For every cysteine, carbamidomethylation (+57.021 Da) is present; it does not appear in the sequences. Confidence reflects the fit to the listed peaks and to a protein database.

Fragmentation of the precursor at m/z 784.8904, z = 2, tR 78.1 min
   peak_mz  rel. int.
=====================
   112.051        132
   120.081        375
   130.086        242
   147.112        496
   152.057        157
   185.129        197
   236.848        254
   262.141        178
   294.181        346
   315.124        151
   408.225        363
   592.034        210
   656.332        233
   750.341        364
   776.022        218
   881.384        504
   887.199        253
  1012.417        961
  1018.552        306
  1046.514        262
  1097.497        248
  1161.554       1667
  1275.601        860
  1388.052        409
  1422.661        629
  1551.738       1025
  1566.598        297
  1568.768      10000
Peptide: AAIERDFGSVDNFK
Confidence in the match: probable
Close rivals: none
Molecular formula: C69H105N19O23 | Matched intensity: 73% | Backbone bonds with an ion: 5 of 13 | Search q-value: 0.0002 | Measured neutral mass: 1567.766 Da
Assigned peaks: 120.081: imm F, 130.086: y1-NH3, 147.112: y1, 294.181: y2, 408.225: y3, 656.332: b6, 1046.514: b10, 1161.554: b11, 1275.601: b12, 1422.661: b13, 1568.768: prec

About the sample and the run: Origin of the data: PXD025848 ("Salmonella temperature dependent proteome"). The sample was sourced from Salmonella enterica subsp. enterica serovar Typhimurium str. 14028S. Experimental condition: strain: 14028s (NCTC 12023); genotype: wild type; material: whole cell lysate; treatment: growth temperature 20 °C; medium: LB medium. Protein digestion was performed with trypsin. MS/MS acquired on Q Exactive.